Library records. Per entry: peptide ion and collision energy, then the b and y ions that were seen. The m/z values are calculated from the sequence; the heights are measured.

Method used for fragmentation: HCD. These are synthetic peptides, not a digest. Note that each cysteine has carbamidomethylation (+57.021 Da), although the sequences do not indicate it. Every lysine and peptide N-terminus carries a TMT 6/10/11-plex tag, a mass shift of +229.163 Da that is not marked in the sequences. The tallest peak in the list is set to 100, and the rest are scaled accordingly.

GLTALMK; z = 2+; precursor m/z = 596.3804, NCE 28
<pre>
[287.192:34] b1
[376.276:61] y1
[400.276:100] b2
[501.323:53] b3
[507.316:74] y2
[572.361:73] b4
[620.400:62] y3
[685.445:60] b5
[691.437:71] y4
[792.485:83] y5
[816.485:39] b6
[905.569:26] y6
</pre>

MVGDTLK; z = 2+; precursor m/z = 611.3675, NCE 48
<pre>
[361.211:100] b1
[376.276:51] y1
[460.279:20] b2
[489.360:13] y2
[517.301:8] b3
[590.407:20] y3
[632.328:45] b4
[733.375:9] b5
[762.456:8] y5
[846.459:2] b6
[861.524:5] y6
</pre>

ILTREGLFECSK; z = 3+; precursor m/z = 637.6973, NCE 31
<pre>
[312.173:9] y3++
[343.254:28] b1
[357.247:15] b4++
[376.276:17] y1
[376.694:4] y4++
[421.768:17] b5++
[450.228:6] y5++
[456.338:12] b2
[463.308:39] y2
[506.821:9] b7++
[557.386:4] b3
[580.355:18] b8++
[623.338:100] y3
[644.877:53] b9++
[677.853:3] y9++
[724.892:12] b10++
[728.377:16] y10++
[752.381:44] y4
[784.919:71] y11++
[899.449:29] y5
[1012.635:4] b7
[1069.555:14] y7
[1198.598:9] y8
</pre>

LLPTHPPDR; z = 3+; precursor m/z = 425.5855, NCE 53
<pre>
[175.119:54] y1
[290.146:6] y2
[343.254:100] b1
[387.199:19] y3
[456.338:35] b2
[484.251:8] y4
[553.391:1] b3
</pre>

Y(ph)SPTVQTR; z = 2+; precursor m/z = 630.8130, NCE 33
<pre>
[175.119:100] y1
[276.167:15] y2
[404.225:33] y3
[473.200:21] b1
[503.294:17] y4
[560.232:21] b2
[701.394:19] y6
[758.332:28] b4
[788.426:16] y7
[857.401:33] b5
[985.459:22] b6
[1086.507:8] b7
</pre>

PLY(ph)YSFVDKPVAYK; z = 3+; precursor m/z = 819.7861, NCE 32
<pre>
[376.276:20] y1
[440.307:5] b2
[539.339:8] y2
[582.381:100] y6++
[610.376:10] y3
[639.895:9] y7++
[683.337:4] b3
[689.429:7] y8++
[709.445:4] y4
[762.963:3] y9++
[806.497:33] y5
[826.430:32] b9++
[846.400:4] b4
[874.957:3] b10++
[888.011:4] y11++
[924.491:6] b11++
[960.010:5] b12++
[1080.500:3] b6
[1294.596:25] b8
</pre>